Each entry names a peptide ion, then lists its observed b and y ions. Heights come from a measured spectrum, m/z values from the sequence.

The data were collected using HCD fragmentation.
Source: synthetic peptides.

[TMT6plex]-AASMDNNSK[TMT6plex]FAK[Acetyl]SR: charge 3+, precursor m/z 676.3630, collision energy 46
175.119	86	y1
262.151	22	y2
301.207	100	b1
372.244	56	b2
432.257	17	y3
459.276	69	b3
503.294	27	y4
504.314	10	y6^2+
547.830	3	y7^2+
590.317	20	b4
604.851	3	y8^2+
650.362	21	y5
661.873	7	y9^2+
689.363	8	b9^2+
705.344	53	b5
819.387	15	b6
933.430	10	b7
1020.462	8	b8
1094.652	5	y7

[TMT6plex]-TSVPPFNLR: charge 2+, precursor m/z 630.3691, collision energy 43
175.119	45	y1
288.203	11	y2
331.218	22	b1
372.214	1	y6^2+
402.246	4	y3
418.250	67	b2
517.318	100	b3
549.314	2	y4
614.371	4	b4
646.367	8	y5
743.420	44	y6
842.488	5	y7
858.492	4	b6
929.520	12	y8
972.535	3	b7

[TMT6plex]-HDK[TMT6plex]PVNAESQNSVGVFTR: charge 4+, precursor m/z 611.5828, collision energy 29
175.119	8	y1
276.167	3	y2
339.700	1	y6^2+
345.883	1	b5^3+
367.229	2	b1
383.898	14	b6^3+
407.577	13	b7^3+
420.261	24	b3^2+
423.235	16	y3
450.591	16	b8^3+
468.787	2	b4^2+
479.601	8	b9^3+
482.256	9	b2
518.321	16	b5^2+
522.303	11	y4
560.302	8	b11^3+
575.343	25	b6^2+
579.325	100	y5
589.313	13	b12^3+
610.861	28	b7^2+
675.383	54	b8^2+
678.393	31	y6
718.899	25	b9^2+
765.425	23	y7
782.928	24	b10^2+
839.949	11	b11^2+
879.468	23	y8
883.465	7	b12^2+
961.510	4	b14^2+
1007.527	3	y9
1094.559	4	y10

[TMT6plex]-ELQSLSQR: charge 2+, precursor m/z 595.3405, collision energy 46
175.119	100	y1
303.178	19	y2
359.213	71	b1
390.210	9	y3
472.297	46	b2
503.294	8	y4
590.326	10	y5
600.355	64	b3
687.387	51	b4
718.384	7	y6
800.472	8	b5
831.468	20	y7
887.504	5	b6

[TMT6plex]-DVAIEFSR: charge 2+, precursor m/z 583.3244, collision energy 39
175.119	69	y1
262.151	9	y2
345.197	71	b1
409.219	51	y3
444.266	39	b2
515.303	100	b3
538.262	10	y4
628.387	64	b4
651.346	7	y5
722.383	23	y6
757.429	87	b5
821.452	65	y7
904.498	13	b6
991.530	9	b7

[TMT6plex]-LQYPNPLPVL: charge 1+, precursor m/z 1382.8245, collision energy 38
231.170	1	y2
328.223	14	y3
343.254	39	b1
471.313	100	b2
538.360	2	y5
634.376	54	b3
731.429	4	b4
845.472	41	b5
942.525	6	b6
1055.609	5	b7

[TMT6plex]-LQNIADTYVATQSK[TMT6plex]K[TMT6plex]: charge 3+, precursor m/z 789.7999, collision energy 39
343.254	84	b1
367.270	5	y2^2+
376.276	100	y1
410.786	11	y3^2+
471.313	54	b2
474.816	22	y4^2+
525.340	22	y5^2+
560.858	35	y6^2+
585.356	92	b3
610.392	14	y7^2+
691.924	8	y8^2+
698.440	54	b4
733.534	14	y2
742.448	24	y9^2+
769.477	27	b5
799.961	5	y10^2+
820.566	35	y3
835.480	16	y11^2+
884.504	62	b6
892.022	5	y12^2+
949.043	5	y13^2+
985.552	38	b7
996.562	5	b14^2+
1049.672	27	y5
1120.709	38	y6
1148.615	19	b8
1219.777	11	y7
1247.683	8	b9
1318.720	5	b10
1419.768	8	b11

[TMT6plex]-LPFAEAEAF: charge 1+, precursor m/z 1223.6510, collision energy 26
343.254	62	b1
440.307	4	b2
587.375	20	b3
637.283	1	y6
658.413	29	b4
787.455	59	b5
858.492	49	b6
881.404	81	y8
987.535	100	b7
1058.572	95	b8

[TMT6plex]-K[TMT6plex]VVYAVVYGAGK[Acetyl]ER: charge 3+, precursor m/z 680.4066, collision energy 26
175.119	6	y1
294.218	3	b1^2+
343.752	5	b2^2+
393.286	32	b3^2+
411.709	5	y7^2+
474.818	27	b4^2+
510.336	49	b5^2+
531.289	10	y4
559.871	92	b6^2+
602.326	10	y5
609.405	100	b7^2+
659.347	41	y6
690.936	40	b8^2+
719.447	12	b9^2+
754.966	10	b10^2+
783.476	3	b11^2+
785.565	2	b3
822.410	50	y7
921.479	20	y8
933.050	4	b13^2+
1019.665	4	b5
1020.547	8	y9
1091.584	6	y10
1118.734	3	b6
1217.802	3	b7
1254.648	9	y11

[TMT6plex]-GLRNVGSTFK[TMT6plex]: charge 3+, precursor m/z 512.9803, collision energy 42
262.176	3	y2^2+
278.692	40	b3^2+
287.192	16	b1
335.714	28	b4^2+
376.276	100	y1
400.276	37	b2
413.758	10	b6^2+
457.274	7	b7^2+
507.798	14	b8^2+
523.344	85	y2
556.377	7	b3
569.333	3	y8^2+
581.333	7	b9^2+
624.392	34	y3
670.420	7	b4
711.424	26	y4
768.445	50	y5
867.514	10	y6
981.557	10	y7
1014.589	5	b8
1161.658	5	b9